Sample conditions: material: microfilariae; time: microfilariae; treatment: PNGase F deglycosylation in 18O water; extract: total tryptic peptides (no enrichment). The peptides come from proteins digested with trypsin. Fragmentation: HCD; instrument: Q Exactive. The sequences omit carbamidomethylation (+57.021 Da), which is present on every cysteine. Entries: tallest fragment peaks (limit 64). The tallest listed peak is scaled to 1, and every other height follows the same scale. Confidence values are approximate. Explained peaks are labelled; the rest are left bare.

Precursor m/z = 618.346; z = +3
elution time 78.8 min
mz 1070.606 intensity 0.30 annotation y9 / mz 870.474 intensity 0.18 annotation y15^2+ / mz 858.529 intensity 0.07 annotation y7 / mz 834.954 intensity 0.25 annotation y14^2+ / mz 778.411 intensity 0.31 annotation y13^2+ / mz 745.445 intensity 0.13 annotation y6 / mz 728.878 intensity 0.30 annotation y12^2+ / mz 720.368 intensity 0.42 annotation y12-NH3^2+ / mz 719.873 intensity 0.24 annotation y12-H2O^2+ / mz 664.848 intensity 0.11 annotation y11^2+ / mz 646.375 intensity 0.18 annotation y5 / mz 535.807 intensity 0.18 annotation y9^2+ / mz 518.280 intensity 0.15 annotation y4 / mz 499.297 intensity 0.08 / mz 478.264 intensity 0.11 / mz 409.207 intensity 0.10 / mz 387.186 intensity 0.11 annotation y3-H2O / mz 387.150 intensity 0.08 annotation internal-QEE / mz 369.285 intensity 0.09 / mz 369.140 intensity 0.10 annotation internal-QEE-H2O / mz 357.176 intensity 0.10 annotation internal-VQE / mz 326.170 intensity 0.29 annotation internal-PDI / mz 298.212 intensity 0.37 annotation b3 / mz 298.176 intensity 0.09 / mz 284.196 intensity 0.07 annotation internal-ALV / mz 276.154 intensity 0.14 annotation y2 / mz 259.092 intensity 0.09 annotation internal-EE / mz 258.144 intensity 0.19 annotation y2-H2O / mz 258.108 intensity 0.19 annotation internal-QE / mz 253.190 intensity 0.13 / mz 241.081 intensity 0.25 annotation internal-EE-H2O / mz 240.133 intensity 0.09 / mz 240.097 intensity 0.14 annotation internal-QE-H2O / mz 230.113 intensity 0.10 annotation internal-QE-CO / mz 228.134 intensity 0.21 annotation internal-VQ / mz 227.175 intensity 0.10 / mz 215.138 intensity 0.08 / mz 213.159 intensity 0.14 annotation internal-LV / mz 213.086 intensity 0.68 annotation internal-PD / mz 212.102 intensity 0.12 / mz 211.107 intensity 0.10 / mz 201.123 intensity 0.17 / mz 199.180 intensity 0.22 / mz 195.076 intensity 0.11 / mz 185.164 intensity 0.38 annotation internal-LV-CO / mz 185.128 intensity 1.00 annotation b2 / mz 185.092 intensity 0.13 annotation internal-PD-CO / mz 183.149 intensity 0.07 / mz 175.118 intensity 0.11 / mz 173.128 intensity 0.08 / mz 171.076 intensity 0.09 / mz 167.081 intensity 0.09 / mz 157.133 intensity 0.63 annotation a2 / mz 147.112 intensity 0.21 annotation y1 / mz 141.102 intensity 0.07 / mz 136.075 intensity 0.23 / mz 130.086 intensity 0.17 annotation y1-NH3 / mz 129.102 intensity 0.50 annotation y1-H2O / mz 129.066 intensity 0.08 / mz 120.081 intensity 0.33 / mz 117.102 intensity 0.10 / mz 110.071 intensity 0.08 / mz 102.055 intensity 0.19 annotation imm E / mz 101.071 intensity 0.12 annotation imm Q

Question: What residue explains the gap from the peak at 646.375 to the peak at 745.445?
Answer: The spacing of 99.070 matches valine (V), whose residue mass is 99.068.

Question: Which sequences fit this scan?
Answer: IALVQEEPDIVKLEEK (prob. 0.99)

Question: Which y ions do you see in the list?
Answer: y1, y2, y4, y5, y6, y7, y9, y11, y12, y13, y14 and y15.